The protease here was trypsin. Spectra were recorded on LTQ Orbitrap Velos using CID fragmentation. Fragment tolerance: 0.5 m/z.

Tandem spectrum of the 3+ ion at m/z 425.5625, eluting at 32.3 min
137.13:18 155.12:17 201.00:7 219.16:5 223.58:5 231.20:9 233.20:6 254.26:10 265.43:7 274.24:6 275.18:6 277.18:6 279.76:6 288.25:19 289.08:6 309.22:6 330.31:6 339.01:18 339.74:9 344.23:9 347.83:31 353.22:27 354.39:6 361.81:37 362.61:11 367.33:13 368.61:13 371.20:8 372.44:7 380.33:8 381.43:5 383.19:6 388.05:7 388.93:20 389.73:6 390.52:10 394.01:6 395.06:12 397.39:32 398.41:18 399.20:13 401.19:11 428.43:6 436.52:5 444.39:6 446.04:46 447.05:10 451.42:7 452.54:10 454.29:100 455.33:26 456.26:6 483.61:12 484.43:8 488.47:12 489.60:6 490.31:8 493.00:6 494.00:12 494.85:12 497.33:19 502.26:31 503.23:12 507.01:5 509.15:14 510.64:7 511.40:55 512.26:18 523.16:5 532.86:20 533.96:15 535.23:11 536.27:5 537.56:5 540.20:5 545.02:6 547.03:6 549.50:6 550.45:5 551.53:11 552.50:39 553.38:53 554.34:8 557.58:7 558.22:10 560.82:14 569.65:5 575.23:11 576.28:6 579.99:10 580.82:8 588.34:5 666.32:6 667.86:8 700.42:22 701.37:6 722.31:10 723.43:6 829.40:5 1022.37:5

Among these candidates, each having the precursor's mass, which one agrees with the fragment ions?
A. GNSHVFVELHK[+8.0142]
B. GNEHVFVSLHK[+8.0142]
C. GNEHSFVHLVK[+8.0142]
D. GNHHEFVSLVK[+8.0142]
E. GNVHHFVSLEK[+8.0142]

Candidate D: GNHHEFVSLVK[+8.0142]. In terms of matched b and y ions, the counts are 8 for A, 5 for B, 8 for C, 19 for D and 7 for E.

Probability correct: 0.99
Annotation:
454.29,y4
511.40,b9^2
553.38,y5
552.50,y9^2
361.81,b6^2
502.26,b9-18^2
455.33,y4 13C
700.42,y6
288.25,b5^2
137.13,y1-18
155.12,y1
560.82,b10^2
367.33,y3
575.23,b5
722.31,b6
254.26,y2
554.34,y5 13C
701.37,y6 13C
277.18,y5^2
576.28,b5 13C
309.22,b3
829.40,y7
223.58,b4^2